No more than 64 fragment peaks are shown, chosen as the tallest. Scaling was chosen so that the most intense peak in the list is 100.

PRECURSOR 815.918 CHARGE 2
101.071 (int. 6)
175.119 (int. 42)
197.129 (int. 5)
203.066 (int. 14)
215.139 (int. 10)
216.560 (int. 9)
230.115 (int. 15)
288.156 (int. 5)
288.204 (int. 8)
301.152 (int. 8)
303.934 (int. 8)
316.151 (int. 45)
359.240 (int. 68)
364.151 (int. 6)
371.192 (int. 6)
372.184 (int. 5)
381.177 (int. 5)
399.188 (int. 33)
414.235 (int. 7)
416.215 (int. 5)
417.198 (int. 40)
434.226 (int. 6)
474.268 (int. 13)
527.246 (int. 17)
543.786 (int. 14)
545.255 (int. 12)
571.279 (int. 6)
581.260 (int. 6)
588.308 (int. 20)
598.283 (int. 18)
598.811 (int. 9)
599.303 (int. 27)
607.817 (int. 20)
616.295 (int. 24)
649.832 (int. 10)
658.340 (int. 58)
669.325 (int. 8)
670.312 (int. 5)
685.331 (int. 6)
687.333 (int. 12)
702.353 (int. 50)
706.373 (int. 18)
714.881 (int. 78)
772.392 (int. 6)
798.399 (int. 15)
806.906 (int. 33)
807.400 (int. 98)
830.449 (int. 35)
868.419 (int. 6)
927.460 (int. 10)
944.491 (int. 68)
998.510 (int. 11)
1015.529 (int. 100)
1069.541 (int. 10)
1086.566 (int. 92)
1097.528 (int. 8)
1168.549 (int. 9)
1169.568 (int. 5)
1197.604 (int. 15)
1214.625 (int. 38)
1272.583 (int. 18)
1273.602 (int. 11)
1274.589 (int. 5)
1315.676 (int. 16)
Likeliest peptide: SDLTQAANKNNDALR
Confidence: 90%
Other candidates: none
Modifications: none; Matched intensity: 92%; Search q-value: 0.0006; Protein: Desmin (Des, P31001); Location: 300-314; Protein's organism: Mus musculus; Termini: one end was not made by the enzyme
Peak assignments: y9+ (1015.53); parent-NH3++ (807.40); y10+ (1086.57); y13++ (714.88); y8+ (944.49); y3+ (359.24); y12++ (658.34); y6+ (702.35); b3+ (316.15); y1+ (175.12); b4+ (417.20); y11+ (1214.63); y7+ (830.45); b4-H2O+ (399.19); parent-H2O++ (806.91); y11-NH3++ (599.30); b6+ (616.30); y11++ (607.82); y5+ (588.31); b6-H2O+ (598.28); y13-NH3++ (706.37); b12+ (1272.58); b5-H2O+ (527.25); y12+ (1315.68); int(TQ) (230.12); y11-NH3+ (1197.60); y10++ (543.79); b2+ (203.07); y4+ (474.27); b5+ (545.26); b7+ (687.33); y9-NH3+ (998.51); y12-NH3++ (649.83); y10-NH3+ (1069.54); y8-NH3+ (927.46); int(LT) (215.14); y11-H2O++ (598.81); int(TQA) (301.15); y2+ (288.20); b7-H2O+ (669.33); int(LTQA) (414.24); immonium Q (101.07); y6-NH3+ (685.33); y14++ (772.39); y5-NH3+ (571.28); b7-NH3+ (670.31); a3+ (288.16); int(LT-H2O) (197.13)

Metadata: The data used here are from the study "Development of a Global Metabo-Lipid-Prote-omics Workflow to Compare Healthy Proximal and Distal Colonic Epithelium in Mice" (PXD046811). Organism(s): Mus musculus. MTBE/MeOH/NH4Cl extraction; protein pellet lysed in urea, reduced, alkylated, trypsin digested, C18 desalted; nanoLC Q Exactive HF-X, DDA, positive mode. For digestion, trypsin was used. The peptide ions were fragmented by HCD; the mass spectrometer was Q Exactive HF-X.